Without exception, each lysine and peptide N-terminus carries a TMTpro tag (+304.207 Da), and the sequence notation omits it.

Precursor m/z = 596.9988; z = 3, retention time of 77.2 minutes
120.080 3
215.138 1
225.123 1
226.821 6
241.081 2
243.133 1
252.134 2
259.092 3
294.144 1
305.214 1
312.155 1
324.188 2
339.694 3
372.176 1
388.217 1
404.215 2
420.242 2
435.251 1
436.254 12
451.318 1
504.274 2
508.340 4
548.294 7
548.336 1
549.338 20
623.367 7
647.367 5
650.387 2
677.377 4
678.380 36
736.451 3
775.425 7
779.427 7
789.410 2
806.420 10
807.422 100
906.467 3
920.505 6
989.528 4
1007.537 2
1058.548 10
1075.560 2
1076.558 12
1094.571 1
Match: DQVQMFLDGK
Match confidence: fairly high, 90%
Formula: C67[13C]14H131N15[15N]4O23S
Cleavages seen: 9 of 9
Measured neutral mass: 1787.975 Da
Explained peaks:
mz,ion
120.080,F immonium
305.214,whole tag
420.242,b1
451.318,y1
508.340,y2
548.294,b2
623.367,y3
647.367,b3
736.451,y4
775.425,b4
906.467,b5

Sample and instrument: The specimen is from Bdellovibrio bacteriovorus HD100. Experimental condition: strain: HD100 and K-12 MG1655; material: cell pellet; genotype: wild type; medium: Ca/HEPES buffer. The peptides come from proteins digested with trypsin. Data acquired on Orbitrap Fusion Lumos.